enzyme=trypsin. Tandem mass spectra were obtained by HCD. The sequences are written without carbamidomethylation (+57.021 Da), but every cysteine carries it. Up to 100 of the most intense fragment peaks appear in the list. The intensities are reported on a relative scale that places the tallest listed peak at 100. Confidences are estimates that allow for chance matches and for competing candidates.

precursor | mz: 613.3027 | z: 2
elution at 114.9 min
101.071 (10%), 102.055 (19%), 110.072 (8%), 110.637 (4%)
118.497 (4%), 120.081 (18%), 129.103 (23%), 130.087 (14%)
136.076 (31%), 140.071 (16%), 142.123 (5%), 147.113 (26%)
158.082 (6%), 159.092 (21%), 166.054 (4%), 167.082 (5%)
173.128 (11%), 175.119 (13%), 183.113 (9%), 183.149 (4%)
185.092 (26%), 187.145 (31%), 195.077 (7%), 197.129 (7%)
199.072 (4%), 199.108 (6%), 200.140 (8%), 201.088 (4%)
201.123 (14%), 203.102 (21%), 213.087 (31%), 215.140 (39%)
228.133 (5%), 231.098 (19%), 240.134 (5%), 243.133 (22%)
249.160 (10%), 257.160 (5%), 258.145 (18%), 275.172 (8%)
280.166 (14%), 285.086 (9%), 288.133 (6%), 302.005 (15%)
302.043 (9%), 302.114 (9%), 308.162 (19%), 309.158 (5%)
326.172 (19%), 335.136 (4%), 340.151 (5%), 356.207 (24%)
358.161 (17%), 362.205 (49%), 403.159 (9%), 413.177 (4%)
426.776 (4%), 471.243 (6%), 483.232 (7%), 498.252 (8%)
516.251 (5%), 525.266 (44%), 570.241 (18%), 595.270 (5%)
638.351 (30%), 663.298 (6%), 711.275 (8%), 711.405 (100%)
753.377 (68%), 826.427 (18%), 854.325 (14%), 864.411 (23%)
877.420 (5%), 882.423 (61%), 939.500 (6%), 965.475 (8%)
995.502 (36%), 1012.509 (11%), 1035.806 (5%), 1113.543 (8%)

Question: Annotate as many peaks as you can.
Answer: 147.113 is y1; 275.172 is y2; 362.205 is y3; 525.266 is y4; 638.351 is y5; 753.377 is y6; 882.423 is y7; 995.502 is y8; 498.252 is y8++; 231.098 is b2; 129.103 is y1-H2O; 130.087 is y1-NH3; 257.160 is y2-H2O; 258.145 is y2-NH3; 213.087 is b2-H2O; 326.172 is b3-H2O; 570.241 is b5-H2O; 102.055 is a1; 203.102 is a2; 187.145 is int(TL-CO); 197.129 is int(TL-H2O); 215.140 is int(TL); 243.133 is int(LE); 340.151 is int(LED-H2O); 358.161 is int(LED); 471.243 is int(LEDL); 101.071 is Imm-Q; 136.076 is Imm-Y

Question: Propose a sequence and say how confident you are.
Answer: ETLEDLYSQK
Confidence in the match: 99%

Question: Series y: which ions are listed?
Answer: y1, y2, y3, y4, y5, y6, y7 and y8.

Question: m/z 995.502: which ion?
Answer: m/z 995.502, ion y8, the last 8 residues (LEDLYSQK), charge 1+.

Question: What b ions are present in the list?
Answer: b2.